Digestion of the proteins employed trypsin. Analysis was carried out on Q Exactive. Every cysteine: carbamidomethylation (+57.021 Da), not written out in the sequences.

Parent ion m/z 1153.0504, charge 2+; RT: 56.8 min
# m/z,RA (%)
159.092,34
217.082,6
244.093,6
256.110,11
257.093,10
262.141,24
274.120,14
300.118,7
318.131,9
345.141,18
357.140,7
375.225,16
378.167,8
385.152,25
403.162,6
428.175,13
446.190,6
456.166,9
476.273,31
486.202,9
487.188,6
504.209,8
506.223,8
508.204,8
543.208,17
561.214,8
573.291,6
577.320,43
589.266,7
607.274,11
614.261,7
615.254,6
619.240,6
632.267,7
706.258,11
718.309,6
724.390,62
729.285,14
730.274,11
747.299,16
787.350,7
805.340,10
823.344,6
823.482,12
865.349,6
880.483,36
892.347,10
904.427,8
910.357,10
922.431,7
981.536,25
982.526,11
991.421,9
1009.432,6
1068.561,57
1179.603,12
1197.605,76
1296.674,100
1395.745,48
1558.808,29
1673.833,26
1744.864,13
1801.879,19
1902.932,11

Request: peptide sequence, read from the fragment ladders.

Converting the precursor at m/z 1153.0504 (2+) to neutral mass gives 2304.086 Da.

y series | from C-terminus | start H2O + H+ (19.018):
y2 262.141: +243.123 = a gap, perhaps D + K, or R + S
y3 375.225: +113.084 = L/I
y4 476.273: +101.048 = T
y5 577.320: +101.047 = T
y6 724.390: +147.070 = F
y? 880.483: +156.093 = a gap, perhaps R, or G + V
y? 981.536: +101.053 = T
y? 1068.561: +87.025 = S
y? 1197.605: +129.044 = E
y? 1296.674: +99.069 = V
y? 1395.745: +99.071 = V
y? 1558.808: +163.063 = Y
y? 1673.833: +115.025 = D
y? 1744.864: +71.031 = A
y? 1801.879: +57.015 = G
y? 1902.932: +101.053 = T
How far from the last y ion to MH+? 402.16 = a gap, left open

In the b series, reading runs from the N-terminus and begins at a proton (1.007):
b2 274.120: +273.113 = a gap, perhaps C(+57.02) + L/I, or S + W
b3 403.162: +129.042 = E
b4 504.209: +101.047 = T
b? 632.267: +128.058 = a gap, perhaps Q, or A + G
b? 747.299: +115.032 = D
b? 910.357: +163.058 = Y
b? 1009.432: +99.075 = V

What the steps support is (273.113 Da)ETGADYVVEST(156.093 Da)FTTL(243.123 Da); they leave the rest open. Mass does not tell L from I, so L stands for either.

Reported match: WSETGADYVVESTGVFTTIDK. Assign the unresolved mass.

- WS: calculated 273.111, observed 273.113
- GV: calculated 156.090, observed 156.093
- DK: calculated 243.122, observed 243.123
Whole peptide: calculated 2304.080 Da, measured 2304.086.

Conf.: 99%
Explained peaks: 262.141 (y2) | 375.225 (y3) | 476.273 (y4) | 577.320 (y5) | 724.390 (y6) | 880.483 (y8) | 981.536 (y9) | 1068.561 (y10) | 1197.605 (y11) | 1296.674 (y12) | 1395.745 (y13) | 1558.808 (y14) | 1673.833 (y15) | 1744.864 (y16) | 1801.879 (y17) | 1902.932 (y18) | 274.120 (b2) | 403.162 (b3) | 504.209 (b4) | 632.267 (b6) | 747.299 (b7) | 910.357 (b8) | 1009.432 (b9) | 1179.603 (y11-18) | 256.110 (b2-18) | 385.152 (b3-18) | 486.202 (b4-18) | 614.261 (b6-18) | 729.285 (b7-18) | 892.347 (b8-18) | 991.421 (b9-18) | 217.082 (internal SE) | 244.093 (internal GAD) | 300.118 (internal SET-18) | 318.131 (internal SET) | 345.141 (internal TGAD) | 378.167 (internal DYV) | 159.092 (Imm-W)